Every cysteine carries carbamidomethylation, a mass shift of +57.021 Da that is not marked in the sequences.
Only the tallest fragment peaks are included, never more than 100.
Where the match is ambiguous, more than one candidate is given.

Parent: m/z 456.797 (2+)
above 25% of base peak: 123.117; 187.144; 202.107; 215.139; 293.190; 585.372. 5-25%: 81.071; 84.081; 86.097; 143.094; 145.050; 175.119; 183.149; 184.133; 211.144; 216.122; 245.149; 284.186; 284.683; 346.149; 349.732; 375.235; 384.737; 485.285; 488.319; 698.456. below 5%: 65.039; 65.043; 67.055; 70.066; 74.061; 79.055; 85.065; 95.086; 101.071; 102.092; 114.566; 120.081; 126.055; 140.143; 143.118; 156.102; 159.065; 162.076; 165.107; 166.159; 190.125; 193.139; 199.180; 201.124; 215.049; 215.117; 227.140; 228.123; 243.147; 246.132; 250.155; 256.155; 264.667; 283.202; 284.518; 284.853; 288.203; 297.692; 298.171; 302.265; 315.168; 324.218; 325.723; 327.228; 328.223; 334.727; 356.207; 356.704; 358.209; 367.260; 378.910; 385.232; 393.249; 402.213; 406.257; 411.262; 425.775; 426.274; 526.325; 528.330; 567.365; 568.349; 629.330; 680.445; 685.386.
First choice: TLLPLSIR
Assignment confidence: very high, 99%
Mods: none
Formula: C42H77N11O11
Source protein: ATP synthase gamma chain, chloroplastic (ATP, D8LBF0)
Location: 245-252
Taxon: Ectocarpus siliculosus
Residues the ladder does not order: T1-L2
Peaks accounted for: imm. P (70.066) | a1+ (74.061) | imm. L/I (86.097) | y1+ (175.119) | int(LP-CO) (183.149) | a2+ (187.144) | int(LS) (201.124) | int(LP) (211.144) | b2+ (215.139) | y5-H2O++ (284.186) | y2+ (288.203) | y5++ (293.190) | b3+ (328.223) | y6++ (349.732) | y3-NH3+ (358.209) | y3+ (375.235) | int(LPLS) (411.262) | y4+ (488.319) | y5-H2O+ (567.365) | y5-NH3+ (568.349) | y5+ (585.372) | y6-H2O+ (680.445) | y6+ (698.456)

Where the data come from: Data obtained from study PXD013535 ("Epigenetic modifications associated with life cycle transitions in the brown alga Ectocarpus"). The sample originates from Ectocarpus siliculosus. Sample details: strain: Ec32; material: histones from isolated nuclei; extract: acid-extracted histones, SDS-PAGE gel band, protease digest. Digestion was done with trypsin. Instrument: Q Exactive HF-X (fragmentation by HCD).